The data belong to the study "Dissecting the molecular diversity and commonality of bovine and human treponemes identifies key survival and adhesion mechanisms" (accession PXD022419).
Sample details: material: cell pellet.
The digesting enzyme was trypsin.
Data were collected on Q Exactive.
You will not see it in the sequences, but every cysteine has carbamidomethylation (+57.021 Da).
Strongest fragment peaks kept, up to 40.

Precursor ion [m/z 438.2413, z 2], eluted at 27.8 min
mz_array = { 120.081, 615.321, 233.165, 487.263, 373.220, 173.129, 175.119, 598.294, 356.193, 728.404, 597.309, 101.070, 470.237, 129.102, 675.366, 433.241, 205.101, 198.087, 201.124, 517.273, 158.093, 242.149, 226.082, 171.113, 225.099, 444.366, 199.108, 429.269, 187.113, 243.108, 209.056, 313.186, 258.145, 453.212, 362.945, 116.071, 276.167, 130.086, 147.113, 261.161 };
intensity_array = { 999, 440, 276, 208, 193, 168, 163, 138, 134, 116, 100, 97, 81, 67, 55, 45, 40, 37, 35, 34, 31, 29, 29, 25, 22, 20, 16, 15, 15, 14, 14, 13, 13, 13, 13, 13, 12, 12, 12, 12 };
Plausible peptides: {"FLQNPTR": "99%"}
Elemental formula: C39H62N12O11
Intensity explained: 82%
Bonds covered: 6 of 6
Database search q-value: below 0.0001
Measured neutral mass: 874.468 Da
Fragment annotation: 101.070: immonium Q; 120.081: immonium F; 158.093: y1-NH3; 171.113: internal PT-CO; 175.119: y1; 199.108: internal PT; 233.165: a2; 242.149: internal LQ; 243.108: internal QN; 261.161: b2; 276.167: y2; 356.193: y3-NH3; 373.220: y3; 470.237: y4-NH3; 487.263: y4; 597.309: y5-H2O; 598.294: y5-NH3; 615.321: y5; 728.404: y6